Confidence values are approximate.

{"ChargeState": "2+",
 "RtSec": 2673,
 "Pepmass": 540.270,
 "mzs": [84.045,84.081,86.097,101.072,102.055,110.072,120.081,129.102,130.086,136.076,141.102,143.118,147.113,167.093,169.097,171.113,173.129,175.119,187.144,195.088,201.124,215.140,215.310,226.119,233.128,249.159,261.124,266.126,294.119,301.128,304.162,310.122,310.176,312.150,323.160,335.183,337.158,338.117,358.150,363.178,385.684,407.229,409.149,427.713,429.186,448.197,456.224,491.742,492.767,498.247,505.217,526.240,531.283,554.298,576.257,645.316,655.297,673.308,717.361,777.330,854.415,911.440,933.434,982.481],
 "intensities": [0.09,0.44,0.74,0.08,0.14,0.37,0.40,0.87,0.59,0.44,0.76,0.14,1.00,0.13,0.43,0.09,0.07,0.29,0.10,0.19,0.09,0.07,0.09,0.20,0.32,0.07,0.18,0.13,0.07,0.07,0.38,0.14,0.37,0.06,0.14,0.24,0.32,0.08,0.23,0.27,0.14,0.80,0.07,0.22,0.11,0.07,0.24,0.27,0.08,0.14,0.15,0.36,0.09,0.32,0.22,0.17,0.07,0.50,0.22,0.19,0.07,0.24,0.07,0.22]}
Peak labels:
- 147.113: y1 +K
- 310.176: y2 +Y
- 407.229: y3 +P
- 554.298: y4 +F
- 717.361: y5 +Y
- 854.415: y6 +H
- 427.713: y6(2+)
- 911.440: y7 +G
- 456.224: y7(2+)
- 982.481: y8 +A
- 491.742: y8(2+)
- 169.097: b2 +PA
- 226.119: b3 +G
- 363.178: b4 +H
- 526.240: b5 +Y
- 673.308: b6 +F
- 337.158: b6(2+)
- 385.684: b7(2+) +P
- 933.434: b8 +Y
- 129.102: y1-18
- 130.086: y1-17
- 655.297: b6-18
- 141.102: a2
- 335.183: a4
- 498.247: a5
- 645.316: a6
- 167.093: int(GH-28)
- 195.088: int(GH)
- 233.128: int(PY-28)
- 261.124: int(PY)
- 266.126: int(AGH)
- 301.128: int(HY)
- 358.150: int(GHY)
- 429.186: int(AGHY)
- 448.197: int(HYF)
- 505.217: int(GHYF)
- 84.081: K-17 immonium
- 110.072: H immonium
- 120.081: F immonium
- 136.076: Y immonium
First choice: PAGHYFPYK - firm
PTMs: none | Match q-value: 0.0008 | Termini: one end was not made by the enzyme | Residues whose order the peaks leave open: none

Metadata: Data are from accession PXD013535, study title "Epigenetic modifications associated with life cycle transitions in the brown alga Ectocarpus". Organism: Ectocarpus siliculosus. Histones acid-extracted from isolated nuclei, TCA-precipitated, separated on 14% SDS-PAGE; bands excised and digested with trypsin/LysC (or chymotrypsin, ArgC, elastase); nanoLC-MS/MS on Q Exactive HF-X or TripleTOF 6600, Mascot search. Conditions of this sample: strain: Ec32; material: histones from isolated nuclei; extract: acid-extracted histones, SDS-PAGE gel band, protease digest. For digestion, trypsin was used. The peptide ions were fragmented by HCD; the mass spectrometer was Q Exactive HF-X.